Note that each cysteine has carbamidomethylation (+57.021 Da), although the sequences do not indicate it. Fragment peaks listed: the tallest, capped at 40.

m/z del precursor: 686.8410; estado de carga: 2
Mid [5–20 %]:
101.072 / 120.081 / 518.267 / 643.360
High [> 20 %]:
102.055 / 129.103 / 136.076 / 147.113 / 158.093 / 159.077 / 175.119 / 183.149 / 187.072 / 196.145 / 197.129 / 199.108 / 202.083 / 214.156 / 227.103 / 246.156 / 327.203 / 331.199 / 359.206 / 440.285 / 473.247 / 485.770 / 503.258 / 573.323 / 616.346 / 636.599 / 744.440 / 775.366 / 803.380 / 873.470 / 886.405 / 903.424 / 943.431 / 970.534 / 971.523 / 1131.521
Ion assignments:
- 175.119: y1+
- 246.156: y2+
- 503.258: y4+
- 616.346: y5+
- 744.440: y6+
- 873.470: y7+
- 970.534: y8+
- 485.770: y8++
- 187.072: b2+
- 158.093: y1-NH3+
- 159.077: a2+
- 101.072: Q immonium
- 102.055: E immonium
Candidates, best first:
- GETDPEKLQEAR [0.99]
Mods: none
Chemical formula: C56H93N17O23
Theoretical neutral mass: 1371.6630 Da
Mass error: +3.2 ppm
Share of listed intensity explained: 42%
Bond coverage: 8 of 11
Protein match: Phosphoribosylglycinamide formyltransferase (ad-9, Q7SD96)
Residues: 74-85

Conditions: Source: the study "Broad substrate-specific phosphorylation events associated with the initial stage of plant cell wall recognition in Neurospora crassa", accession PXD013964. The sample was sourced from Neurospora crassa. The sample: strain: FGSC 2489; genotype: wild type; medium: Vogel's salts, pre-grown on 2% sucrose; treatment: cellobiose; dose: 0.5%; time: 2 minute. Protein cleavage by trypsin. Mass spectrometer: Q Exactive.